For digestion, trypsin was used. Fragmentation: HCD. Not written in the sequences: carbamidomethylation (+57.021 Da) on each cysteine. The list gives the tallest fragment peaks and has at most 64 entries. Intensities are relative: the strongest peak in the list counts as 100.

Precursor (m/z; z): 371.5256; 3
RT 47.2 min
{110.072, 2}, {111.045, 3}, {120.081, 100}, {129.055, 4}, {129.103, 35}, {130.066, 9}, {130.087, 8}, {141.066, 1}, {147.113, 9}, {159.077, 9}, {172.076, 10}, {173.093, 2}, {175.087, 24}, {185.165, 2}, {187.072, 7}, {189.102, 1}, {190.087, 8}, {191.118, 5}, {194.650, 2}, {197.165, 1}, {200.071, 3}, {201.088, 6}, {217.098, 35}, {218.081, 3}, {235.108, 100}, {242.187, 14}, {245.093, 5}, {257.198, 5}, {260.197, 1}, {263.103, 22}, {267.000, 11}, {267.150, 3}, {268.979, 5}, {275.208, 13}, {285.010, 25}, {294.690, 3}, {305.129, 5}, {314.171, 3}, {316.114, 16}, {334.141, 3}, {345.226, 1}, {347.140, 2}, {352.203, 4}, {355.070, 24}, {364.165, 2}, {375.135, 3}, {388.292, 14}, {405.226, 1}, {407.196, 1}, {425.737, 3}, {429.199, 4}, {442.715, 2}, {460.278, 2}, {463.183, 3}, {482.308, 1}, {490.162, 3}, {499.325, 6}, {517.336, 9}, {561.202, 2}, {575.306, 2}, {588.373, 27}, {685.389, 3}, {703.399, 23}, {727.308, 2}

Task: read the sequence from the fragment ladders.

A precursor at m/z 371.5256 with charge 3+ means a neutral mass of 1111.555 Da.

From the C-terminus, the y series, with water plus one proton (19.018) as its origin:
y1 147.113: +128.095 = K
y2 275.208: +128.095 = K
y3 388.292: +113.084 = L/I
y4 517.336: +129.044 = E
y5 588.373: +71.037 = A
y6 703.399: +115.026 = D
From the final y ion to the full peptide (MH+): 409.16 = an unresolved gap

Partial sequence: [gap 409.16]DAELKK. L is written for L/I.

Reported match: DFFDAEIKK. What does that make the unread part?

Gap 409.16 -> DFF (409.164)
Calculated mass 1111.555 Da; observed 1111.555 Da.

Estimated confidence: 99%
Fragment matches:
147.113  y1
275.208  y2
388.292  y3
194.650  y3++
517.336  y4
588.373  y5
294.690  y5++
703.399  y6
352.203  y6++
425.737  y7++
263.103  b2
129.103  y1-H2O
130.087  y1-NH3
257.198  y2-H2O
499.325  y4-H2O
685.389  y6-H2O
245.093  b2-H2O
235.108  a2
159.077  int DA-CO
173.093  int AE-CO
187.072  int DA
201.088  int AE
242.187  int IK
314.171  int AEI
316.114  int DAE
334.141  int FDA
429.199  int DAEI
463.183  int FDAE
120.081  immonium F